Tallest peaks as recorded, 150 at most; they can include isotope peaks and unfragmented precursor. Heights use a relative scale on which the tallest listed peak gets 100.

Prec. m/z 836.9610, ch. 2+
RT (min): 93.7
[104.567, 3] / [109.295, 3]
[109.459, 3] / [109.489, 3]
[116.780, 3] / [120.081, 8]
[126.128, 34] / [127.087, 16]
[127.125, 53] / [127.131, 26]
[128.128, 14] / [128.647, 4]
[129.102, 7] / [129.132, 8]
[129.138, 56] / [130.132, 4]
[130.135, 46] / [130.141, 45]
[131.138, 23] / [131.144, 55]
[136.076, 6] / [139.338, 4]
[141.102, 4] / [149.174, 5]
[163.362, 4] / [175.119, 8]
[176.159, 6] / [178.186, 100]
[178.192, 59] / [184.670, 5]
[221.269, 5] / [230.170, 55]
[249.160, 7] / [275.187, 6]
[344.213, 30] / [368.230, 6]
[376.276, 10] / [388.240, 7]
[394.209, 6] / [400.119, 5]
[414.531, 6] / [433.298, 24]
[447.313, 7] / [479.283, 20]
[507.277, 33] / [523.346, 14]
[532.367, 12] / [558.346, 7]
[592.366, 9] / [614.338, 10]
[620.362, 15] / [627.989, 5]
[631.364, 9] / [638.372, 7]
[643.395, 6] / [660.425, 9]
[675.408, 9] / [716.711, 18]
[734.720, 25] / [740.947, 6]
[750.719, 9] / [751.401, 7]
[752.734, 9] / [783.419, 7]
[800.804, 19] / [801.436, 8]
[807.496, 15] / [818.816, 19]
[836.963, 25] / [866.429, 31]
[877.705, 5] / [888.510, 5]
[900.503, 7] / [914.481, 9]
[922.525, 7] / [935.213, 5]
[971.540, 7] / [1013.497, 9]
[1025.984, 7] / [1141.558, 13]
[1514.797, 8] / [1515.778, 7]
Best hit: (+229.16)-NYIMDFQVGK(+229.16) (prob. 0.99)
Mods: a TMT 6/10/11-plex tag on the N-terminus and a TMT 6/10/11-plex tag on K10 | Chemical formula: C71[13C]8H123N15[15N]2O20S | Calculated mass: 1671.9060 Da | Error: +0.9 ppm | Explained intensity: 57% | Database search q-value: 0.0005 | Protein match: Retinol-binding protein 1 (RBP1, P09455) | Residues: 60-69 | Organism: Homo sapiens | Precursor neutral mass: 1671.907 Da | Order not fixed by the main ion series: none
Fragment ions: 120.08 is immonium F | 126.13 is reporter | 127.13 is reporter | 127.13 is reporter | 128.13 is reporter | 129.13 is reporter | 129.14 is reporter | 130.13 is reporter | 130.14 is reporter | 130.14 is reporter | 131.14 is reporter | 131.14 is reporter | 136.08 is immonium Y | 230.17 is intact tag | 344.21 is b1+ | 376.28 is y1+ | 433.30 is y2+ | 479.28 is a2+ | 507.28 is b2+ | 532.37 is y3+ | 592.37 is a3+ | 620.36 is b3+ | 643.40 is y4-NH3+ | 660.43 is y4+ | 751.40 is b4+ | 807.50 is y5+ | 836.96 is prec++ | 866.43 is b5+ | 922.53 is y6+ | 1013.50 is b6+ | 1141.56 is b7+

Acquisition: Sampled organism(s): Homo sapiens. Digested with trypsin. How were the spectra acquired? On Q Exactive, using HCD.